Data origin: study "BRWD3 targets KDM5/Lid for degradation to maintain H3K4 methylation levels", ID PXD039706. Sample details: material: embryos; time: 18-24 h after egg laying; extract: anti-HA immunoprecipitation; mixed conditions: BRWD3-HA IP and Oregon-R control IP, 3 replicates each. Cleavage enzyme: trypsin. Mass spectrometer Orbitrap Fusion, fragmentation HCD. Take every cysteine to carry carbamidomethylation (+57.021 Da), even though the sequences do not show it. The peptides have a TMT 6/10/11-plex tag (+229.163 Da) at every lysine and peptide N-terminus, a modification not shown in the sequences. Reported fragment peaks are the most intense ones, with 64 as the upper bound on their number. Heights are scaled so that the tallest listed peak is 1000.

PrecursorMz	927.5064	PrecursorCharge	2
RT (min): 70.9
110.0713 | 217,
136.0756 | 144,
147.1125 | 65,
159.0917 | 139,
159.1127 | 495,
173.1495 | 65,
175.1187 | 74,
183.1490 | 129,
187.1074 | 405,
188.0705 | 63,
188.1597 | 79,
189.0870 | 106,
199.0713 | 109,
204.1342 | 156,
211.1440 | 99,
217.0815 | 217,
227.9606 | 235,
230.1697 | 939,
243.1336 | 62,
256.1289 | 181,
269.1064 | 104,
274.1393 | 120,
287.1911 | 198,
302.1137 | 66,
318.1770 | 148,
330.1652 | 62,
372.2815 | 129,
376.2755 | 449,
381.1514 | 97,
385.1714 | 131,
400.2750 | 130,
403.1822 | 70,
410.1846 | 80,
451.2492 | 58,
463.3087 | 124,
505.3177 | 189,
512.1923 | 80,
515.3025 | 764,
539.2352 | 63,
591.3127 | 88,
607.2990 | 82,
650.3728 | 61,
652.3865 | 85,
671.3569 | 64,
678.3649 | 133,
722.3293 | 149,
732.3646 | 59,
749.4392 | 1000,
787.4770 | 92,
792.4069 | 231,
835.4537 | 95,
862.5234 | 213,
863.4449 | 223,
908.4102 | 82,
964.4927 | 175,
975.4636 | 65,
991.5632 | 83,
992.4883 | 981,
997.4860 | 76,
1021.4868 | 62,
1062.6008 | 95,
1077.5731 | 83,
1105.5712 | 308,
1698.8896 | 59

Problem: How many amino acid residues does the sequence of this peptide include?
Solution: Number of residues: 12.

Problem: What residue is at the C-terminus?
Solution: K, lysine.

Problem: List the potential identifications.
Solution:
#1 GIDYNAEIPFEK	high, 99%

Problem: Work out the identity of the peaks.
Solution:
mz,ion
136.0756,imm Y
183.1490,int(IP-CO)
211.1440,int(IP)
230.1697,intact tag
243.1336,int(EI)
287.1911,b1
372.2815,a2
376.2755,y1
400.2750,b2
505.3177,y2
515.3025,b3
650.3728,a4
652.3865,y3
678.3649,b4
749.4392,y4
792.4069,b5
835.4537,a6
862.5234,y5
863.4449,b6
964.4927,a7
975.4636,b7-NH3
991.5632,y6
992.4883,b7
1062.6008,y7
1077.5731,a8
1105.5712,b8

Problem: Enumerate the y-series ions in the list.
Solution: y1, y2, y3, y4, y5, y6 and y7.

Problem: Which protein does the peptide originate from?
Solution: Cell division cycle 5, isoform A (Cdc5, Q9W0R0), residues 206 to 217.